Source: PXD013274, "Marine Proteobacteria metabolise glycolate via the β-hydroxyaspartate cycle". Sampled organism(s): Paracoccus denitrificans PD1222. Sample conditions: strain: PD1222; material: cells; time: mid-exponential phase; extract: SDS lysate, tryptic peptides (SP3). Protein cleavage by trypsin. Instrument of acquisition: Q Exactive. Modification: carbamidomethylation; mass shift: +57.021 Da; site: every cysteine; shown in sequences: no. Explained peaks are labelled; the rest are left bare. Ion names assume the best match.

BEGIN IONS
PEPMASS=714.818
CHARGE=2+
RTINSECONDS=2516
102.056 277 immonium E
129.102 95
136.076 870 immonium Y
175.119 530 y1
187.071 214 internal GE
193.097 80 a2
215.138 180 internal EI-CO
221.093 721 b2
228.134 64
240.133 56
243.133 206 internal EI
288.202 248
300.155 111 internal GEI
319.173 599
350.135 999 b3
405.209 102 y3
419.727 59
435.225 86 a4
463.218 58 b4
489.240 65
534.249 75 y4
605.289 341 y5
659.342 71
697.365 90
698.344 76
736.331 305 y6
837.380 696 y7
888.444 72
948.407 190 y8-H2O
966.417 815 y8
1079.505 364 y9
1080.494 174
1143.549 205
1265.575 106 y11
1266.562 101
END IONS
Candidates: {"YGEIETMAETER": 0.99}
Mods: none
Elemental formula: C59H93N15O24S
Theoretical neutral mass: 1427.6239 Da
Backbone bonds with an ion: 10 of 11
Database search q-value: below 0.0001